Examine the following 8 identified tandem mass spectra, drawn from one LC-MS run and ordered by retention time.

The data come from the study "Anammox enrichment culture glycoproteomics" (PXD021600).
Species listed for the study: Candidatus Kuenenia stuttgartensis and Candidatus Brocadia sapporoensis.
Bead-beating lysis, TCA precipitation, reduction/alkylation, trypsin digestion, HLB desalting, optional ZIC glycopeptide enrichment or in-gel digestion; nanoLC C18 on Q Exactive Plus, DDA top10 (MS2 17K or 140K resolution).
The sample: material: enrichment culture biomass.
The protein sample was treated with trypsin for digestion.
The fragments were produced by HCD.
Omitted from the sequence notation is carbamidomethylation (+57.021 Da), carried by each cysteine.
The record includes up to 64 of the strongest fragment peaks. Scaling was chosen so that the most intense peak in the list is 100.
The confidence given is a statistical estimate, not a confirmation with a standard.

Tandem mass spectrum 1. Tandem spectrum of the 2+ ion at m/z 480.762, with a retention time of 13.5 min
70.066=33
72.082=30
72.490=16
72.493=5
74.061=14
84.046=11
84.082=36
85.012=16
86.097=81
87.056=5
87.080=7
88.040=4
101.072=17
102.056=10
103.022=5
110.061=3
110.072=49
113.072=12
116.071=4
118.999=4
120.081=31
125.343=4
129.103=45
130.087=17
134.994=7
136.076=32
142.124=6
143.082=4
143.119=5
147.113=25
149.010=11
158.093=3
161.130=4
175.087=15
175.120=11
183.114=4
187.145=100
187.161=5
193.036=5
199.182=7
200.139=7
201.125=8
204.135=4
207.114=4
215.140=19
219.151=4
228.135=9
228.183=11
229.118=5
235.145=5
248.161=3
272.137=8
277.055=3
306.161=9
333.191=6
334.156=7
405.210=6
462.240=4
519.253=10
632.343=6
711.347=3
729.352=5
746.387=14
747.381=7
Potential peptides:
1. TINLNSNGK [almost certain]
Modified residues: none
Bond coverage: 6 of 8
Stretches of unproven order: T1-I2, S6-N7
Matched peaks: 147.11 y1; 204.14 y2; 405.21 y4; 519.25 y5; 632.34 y6; 746.39 y7; 215.14 b2; 129.10 y1-H2O; 130.09 y1-NH3; 729.35 y7-NH3; 74.06 a1; 187.15 a2; 84.08 immonium K-NH3; 86.10 immonium L/I; 87.06 immonium N

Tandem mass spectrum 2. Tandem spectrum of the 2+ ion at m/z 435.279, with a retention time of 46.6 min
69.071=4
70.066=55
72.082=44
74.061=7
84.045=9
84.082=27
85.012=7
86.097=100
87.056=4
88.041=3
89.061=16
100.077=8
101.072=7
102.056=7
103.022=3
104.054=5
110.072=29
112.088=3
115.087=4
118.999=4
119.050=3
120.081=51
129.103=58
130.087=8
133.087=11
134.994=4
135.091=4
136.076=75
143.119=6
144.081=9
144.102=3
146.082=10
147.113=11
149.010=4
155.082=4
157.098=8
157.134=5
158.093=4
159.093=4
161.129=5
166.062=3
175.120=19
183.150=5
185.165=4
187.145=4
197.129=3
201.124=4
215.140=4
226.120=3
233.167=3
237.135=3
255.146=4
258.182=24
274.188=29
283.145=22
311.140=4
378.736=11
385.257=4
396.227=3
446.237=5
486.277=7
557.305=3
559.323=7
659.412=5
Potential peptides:
1. IPGLQLTK [highly likely]
Modified residues: none
Bond coverage: 3 of 7
Source protein: Sulfur Deprivation Response Regulator-like protein (sac1, A0A2C9CBS2)
Location: 290-297
Stretches of unproven order: G3-T7
Matched peaks: 147.11 y1; 659.41 y6; 378.74 y7++; 129.10 y1-H2O; 130.09 y1-NH3; 183.15 a2; 396.23 internal PGLQ; 70.07 immonium P; 74.06 immonium T; 84.05 immonium Q-NH3; 84.08 immonium K-NH3; 86.10 immonium L/I; 101.07 immonium Q

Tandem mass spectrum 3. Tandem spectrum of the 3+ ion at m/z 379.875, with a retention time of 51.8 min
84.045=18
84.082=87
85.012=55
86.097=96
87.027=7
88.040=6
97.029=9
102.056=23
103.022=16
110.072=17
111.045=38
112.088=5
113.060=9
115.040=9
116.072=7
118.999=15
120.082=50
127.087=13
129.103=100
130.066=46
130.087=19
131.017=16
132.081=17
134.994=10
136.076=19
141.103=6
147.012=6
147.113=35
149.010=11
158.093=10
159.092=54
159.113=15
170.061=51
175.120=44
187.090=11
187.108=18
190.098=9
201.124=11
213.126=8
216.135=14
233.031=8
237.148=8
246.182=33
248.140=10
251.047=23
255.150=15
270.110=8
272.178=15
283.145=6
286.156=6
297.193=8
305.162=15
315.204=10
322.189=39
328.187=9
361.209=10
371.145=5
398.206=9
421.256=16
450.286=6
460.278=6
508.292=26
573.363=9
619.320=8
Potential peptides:
1. SKVWESVFR [almost certain]
Modified residues: none
Bond coverage: 6 of 8
Source protein: Cytochrome b6-like protein (petB, Q1PYR7)
Location: 33-41
Stretches of unproven order: S1-K2, W4-E5
Matched peaks: 175.12 y1; 322.19 y2; 421.26 y3; 508.29 y4; 216.14 b2; 315.20 b3; 158.09 y1-NH3; 305.16 y2-NH3; 619.32 y5-H2O; 297.19 b3-H2O; 84.05 immonium E-H2O; 84.08 immonium K-NH3; 102.06 immonium E; 112.09 immonium R-NH3; 120.08 immonium F; 159.09 immonium W

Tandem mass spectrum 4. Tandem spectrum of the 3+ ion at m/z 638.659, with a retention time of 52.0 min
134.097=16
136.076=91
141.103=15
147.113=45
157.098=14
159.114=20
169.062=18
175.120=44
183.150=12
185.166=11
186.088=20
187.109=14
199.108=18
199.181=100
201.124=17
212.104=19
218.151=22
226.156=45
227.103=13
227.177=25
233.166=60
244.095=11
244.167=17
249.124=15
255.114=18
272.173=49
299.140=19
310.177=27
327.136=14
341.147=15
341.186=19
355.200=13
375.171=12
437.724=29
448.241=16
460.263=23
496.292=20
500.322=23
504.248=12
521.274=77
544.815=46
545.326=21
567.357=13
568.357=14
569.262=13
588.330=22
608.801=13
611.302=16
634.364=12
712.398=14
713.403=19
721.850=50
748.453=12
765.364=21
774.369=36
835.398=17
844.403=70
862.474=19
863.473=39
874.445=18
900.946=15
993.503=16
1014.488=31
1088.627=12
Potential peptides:
1. ILGTSPENIDVAEDRER [almost certain]
Modified residues: none
Bond coverage: 8 of 16
Source protein: Carbamoyl phosphate synthase large chain (carB, Q1Q2K7)
Location: 679-695
Stretches of unproven order: G3-T4, P6-E7, N8-D10, V11-D14, R15-E16
Matched peaks: 175.12 y1; 460.26 y3; 874.45 y7; 437.72 y7++; 608.80 y10++; 721.85 y12++; 765.36 y13++; 844.40 y15++; 900.95 y16++; 227.18 b2; 835.40 y15-H2O++; 199.18 a2; 341.15 internal PEN; 569.26 internal PENID

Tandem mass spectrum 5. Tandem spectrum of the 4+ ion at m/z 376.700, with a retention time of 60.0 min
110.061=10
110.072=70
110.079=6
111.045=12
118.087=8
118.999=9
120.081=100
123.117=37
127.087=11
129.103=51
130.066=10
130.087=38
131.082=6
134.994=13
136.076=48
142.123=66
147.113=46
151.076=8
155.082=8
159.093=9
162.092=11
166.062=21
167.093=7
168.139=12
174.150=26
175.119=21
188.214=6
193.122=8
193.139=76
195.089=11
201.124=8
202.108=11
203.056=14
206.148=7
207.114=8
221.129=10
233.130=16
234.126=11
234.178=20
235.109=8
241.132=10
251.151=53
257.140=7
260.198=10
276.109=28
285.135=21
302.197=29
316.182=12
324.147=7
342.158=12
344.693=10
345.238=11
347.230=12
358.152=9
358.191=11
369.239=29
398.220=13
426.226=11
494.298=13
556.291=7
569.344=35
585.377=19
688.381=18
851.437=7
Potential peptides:
1. IHFTGPYGHFSLK [almost certain]
Modified residues: none
Bond coverage: 10 of 12
Source protein: Putative Na(+)-translocating NADH-quinone reductase subunit F (NqrF, Q1Q254)
Location: 281-293
Stretches of unproven order: I1-H2, T4-G5
Matched peaks: 147.11 y1; 260.20 y2; 347.23 y3; 494.30 y4; 316.18 y5++; 688.38 y6; 344.69 y6++; 851.44 y7; 426.23 y7++; 251.15 b2; 398.22 b3; 556.29 b5; 129.10 y1-H2O; 130.09 y1-NH3; 241.13 b4-H2O++; 342.16 internal GHF; 358.15 internal YGH; 110.07 immonium H; 120.08 immonium F; 136.08 immonium Y

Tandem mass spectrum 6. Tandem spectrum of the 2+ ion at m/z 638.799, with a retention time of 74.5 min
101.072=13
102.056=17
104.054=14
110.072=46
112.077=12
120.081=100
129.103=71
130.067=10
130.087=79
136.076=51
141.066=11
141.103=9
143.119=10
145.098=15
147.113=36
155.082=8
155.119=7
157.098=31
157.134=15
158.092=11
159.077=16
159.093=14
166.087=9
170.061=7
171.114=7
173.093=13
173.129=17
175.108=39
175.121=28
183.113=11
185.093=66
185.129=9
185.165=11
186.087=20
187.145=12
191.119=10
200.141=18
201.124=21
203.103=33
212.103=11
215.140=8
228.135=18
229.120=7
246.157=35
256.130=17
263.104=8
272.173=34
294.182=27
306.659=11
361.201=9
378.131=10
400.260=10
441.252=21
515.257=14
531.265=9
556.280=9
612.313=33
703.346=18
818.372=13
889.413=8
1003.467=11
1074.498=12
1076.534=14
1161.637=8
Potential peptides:
1. TTANADFDFFK [almost certain]
Modified residues: none
Bond coverage: 8 of 10
Source protein: Ammonium transport protein amtB (amtB/amt1, Q1PV65)
Location: 205-215
Stretches of unproven order: A3-N4
Matched peaks: 147.11 y1; 294.18 y2; 441.25 y3; 556.28 y4; 703.35 y5; 818.37 y6; 889.41 y7; 1074.50 y9; 203.10 b2; 129.10 y1-H2O; 130.09 y1-NH3; 185.09 b2-H2O; 256.13 b3-H2O; 175.11 a2; 378.13 internal DFD; 120.08 immonium F

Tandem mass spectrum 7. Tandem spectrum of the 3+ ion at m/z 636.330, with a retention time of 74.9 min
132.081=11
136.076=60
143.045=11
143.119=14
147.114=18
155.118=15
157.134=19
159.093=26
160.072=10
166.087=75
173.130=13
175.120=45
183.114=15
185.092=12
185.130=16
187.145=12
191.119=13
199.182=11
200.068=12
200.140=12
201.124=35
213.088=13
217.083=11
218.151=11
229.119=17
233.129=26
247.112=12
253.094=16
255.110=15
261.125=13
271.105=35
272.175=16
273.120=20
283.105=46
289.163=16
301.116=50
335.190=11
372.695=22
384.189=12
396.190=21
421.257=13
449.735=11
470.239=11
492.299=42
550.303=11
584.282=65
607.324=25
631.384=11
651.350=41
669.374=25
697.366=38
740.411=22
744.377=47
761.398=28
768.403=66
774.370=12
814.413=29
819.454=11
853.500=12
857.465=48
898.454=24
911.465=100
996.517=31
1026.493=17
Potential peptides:
1. SRPENIAIDPYTEVFR [almost certain]
Modified residues: none
Bond coverage: 11 of 15
Source protein: Peptidase M1 membrane alanine aminopeptidase domain-containing protein (KsCSTR_49530, Q1PVE4)
Location: 512-527
Stretches of unproven order: S1-E4, V14-F15
Matched peaks: 175.12 y1; 421.26 y3; 550.30 y4; 651.35 y5; 814.41 y6; 911.47 y7; 1026.49 y8; 470.24 b4; 584.28 b5; 697.37 b6; 768.40 b7; 996.52 b9; 669.37 a6; 740.41 a7; 136.08 immonium Y

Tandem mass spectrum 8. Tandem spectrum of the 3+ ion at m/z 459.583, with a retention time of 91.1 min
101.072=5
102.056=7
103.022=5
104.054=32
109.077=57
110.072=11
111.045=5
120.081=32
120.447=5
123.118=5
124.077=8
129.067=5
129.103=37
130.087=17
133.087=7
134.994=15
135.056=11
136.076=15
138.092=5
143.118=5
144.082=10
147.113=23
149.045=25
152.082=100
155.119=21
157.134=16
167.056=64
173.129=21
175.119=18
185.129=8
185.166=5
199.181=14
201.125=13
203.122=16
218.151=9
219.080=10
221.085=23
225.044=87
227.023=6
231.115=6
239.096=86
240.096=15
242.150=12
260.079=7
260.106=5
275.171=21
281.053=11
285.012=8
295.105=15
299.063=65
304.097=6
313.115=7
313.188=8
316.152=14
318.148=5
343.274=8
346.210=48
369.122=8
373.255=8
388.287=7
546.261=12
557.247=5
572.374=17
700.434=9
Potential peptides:
1. VMSLDMGALIAGAK [almost certain]
Modified residues: none
Bond coverage: 9 of 13
Source protein: Chaperone protein ClpB (clpB, Q1PWY3)
Location: 240-253
Stretches of unproven order: V1-M2, L4-D5, G7-A8
Matched peaks: 147.11 y1; 218.15 y2; 275.17 y3; 138.09 y3++; 346.21 y4; 572.37 y6; 700.43 y8; 231.12 b2; 318.15 b3; 546.26 b5; 129.10 y1-H2O; 130.09 y1-NH3; 201.13 y2-NH3; 203.12 a2; 104.05 immonium M